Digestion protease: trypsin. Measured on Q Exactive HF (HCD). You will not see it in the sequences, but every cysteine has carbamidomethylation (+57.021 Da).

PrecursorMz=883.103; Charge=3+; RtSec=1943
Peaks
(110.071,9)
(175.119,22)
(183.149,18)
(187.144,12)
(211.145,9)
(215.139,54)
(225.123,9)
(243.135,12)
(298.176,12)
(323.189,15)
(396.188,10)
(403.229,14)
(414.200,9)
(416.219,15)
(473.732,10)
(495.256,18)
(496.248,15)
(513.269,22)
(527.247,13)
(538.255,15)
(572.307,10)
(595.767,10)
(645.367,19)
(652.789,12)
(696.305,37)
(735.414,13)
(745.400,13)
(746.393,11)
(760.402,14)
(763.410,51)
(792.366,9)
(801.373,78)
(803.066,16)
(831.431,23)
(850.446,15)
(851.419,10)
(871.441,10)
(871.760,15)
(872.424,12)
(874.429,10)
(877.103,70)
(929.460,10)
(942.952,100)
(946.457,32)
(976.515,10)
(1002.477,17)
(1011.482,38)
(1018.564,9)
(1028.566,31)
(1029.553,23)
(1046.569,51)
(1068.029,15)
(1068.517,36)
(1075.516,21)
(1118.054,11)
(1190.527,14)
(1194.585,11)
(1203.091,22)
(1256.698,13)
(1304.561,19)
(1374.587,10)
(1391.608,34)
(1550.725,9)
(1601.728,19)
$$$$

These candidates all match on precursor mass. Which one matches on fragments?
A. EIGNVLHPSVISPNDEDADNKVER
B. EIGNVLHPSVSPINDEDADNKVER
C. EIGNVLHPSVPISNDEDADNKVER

Candidate C: EIGNVLHPSVPISNDEDADNKVER. b and y ions matched: 27 for A, 27 for B and 31 for C.

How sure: 0.99
Ions assigned: 942.952 y17^2, 801.373 y14^2, 877.103 parent-18^3, 215.139 a2, 763.410 b7, 1046.569 b10, 1011.482 y18^2, 696.305 y12^2, 1391.608 y12, 946.457 y8, 1028.566 b10-18, 831.431 y7, 1203.091 y22^2, 513.269 b5, 175.119 y1, 1075.516 y9, 1601.728 y14, 645.367 y5, 1304.561 y11, 183.149 PI-28 internal, 495.256 b5-18, 1002.477 y18-18^2, 1068.029 y19^2, 416.219 y7^2, 323.189 y5^2, 538.255 y9^2, 403.229 y3, 760.402 y6, 1190.527 y10, 745.400 b7-18, 735.414 a7, 1256.698 b12, 527.247 PISND internal, 652.789 y11^2, 298.176 PIS internal, 243.135 b2, 746.393 b7-17, 1194.585 y22-17^2, 1374.587 y12-17, 396.188 b4-18, 851.419 b16^2, 572.307 b11^2, 595.767 y10^2, 473.732 y8^2, 1018.564 a10, 792.366 y14-18^2, 414.200 b4, 211.145 PI internal, 110.071 H immonium, 225.123 b2-18